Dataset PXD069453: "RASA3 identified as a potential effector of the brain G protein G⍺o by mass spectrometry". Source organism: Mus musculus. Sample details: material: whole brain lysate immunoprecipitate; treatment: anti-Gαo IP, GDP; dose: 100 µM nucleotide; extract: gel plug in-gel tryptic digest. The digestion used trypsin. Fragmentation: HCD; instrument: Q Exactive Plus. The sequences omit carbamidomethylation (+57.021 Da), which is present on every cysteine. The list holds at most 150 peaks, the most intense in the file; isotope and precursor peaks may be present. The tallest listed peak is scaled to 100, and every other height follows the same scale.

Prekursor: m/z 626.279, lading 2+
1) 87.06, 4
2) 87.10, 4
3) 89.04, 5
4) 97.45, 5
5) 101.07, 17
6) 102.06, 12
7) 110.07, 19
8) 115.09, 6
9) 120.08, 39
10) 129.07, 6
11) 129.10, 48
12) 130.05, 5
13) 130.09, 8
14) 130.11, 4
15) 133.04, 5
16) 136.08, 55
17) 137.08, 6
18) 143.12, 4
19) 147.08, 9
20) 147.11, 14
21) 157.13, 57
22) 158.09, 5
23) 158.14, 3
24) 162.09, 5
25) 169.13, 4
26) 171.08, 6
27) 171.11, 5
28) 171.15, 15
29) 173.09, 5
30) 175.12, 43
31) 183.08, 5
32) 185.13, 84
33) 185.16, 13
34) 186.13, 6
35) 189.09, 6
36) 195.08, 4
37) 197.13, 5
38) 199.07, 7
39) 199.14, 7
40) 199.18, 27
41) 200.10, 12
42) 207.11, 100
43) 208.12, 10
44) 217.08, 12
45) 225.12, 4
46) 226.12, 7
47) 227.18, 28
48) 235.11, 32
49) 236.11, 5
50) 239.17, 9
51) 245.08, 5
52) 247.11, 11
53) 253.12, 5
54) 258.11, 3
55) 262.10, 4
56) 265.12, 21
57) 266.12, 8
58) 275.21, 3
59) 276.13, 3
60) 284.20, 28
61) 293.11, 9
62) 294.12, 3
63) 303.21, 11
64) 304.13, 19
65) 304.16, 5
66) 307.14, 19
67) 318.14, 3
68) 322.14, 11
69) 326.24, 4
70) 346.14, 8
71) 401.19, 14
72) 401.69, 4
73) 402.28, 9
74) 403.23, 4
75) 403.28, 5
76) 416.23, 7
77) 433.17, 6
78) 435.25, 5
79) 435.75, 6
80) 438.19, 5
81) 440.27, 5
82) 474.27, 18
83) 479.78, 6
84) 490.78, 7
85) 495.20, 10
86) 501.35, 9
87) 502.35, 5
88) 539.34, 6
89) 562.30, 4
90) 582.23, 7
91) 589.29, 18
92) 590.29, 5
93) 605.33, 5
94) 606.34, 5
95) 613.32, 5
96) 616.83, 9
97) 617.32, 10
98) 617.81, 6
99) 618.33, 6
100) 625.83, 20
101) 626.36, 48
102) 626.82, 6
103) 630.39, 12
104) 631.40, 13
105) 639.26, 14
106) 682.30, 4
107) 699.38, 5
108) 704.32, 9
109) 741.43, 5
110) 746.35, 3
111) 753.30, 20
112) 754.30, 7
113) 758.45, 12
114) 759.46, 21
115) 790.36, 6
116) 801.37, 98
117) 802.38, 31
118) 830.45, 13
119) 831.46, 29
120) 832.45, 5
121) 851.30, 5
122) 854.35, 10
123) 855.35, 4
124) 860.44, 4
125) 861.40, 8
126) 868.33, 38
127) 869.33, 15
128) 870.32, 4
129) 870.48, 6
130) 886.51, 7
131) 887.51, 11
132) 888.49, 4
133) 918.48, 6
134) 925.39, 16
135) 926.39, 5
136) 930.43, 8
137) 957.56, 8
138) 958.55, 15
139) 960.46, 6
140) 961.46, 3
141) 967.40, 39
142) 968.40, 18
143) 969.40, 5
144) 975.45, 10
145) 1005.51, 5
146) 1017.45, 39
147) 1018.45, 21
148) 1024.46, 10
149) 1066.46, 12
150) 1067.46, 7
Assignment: SFSEPDDAVER 0.99
Mods: none; Matched intensity: 29%; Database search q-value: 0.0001; From protein: LIM domain only 7 (Lmo7, A0AAQ4VMW3); Residues: 486-496; Species: Mus musculus; Stretches of unproven order: S1-F2
Interpreted peaks: {"102.06": "Imm-E", "120.08": "Imm-F", "158.09": "y1-NH3", "175.12": "y1", "207.11": "a2", "208.12": "a2 13C", "235.11": "b2", "236.11": "b2 13C", "304.13": "b3-H2O", "304.16": "y2", "322.14": "b3", "401.19": "y7^2+", "401.69": "y7^2+ 13C", "403.23": "y3", "433.17": "b4-H2O", "474.27": "y4", "589.29": "y5", "590.29": "y5 13C", "704.32": "y6", "801.37": "y7", "802.38": "y7 13C", "930.43": "y8", "1017.45": "y9", "1018.45": "y9 13C"}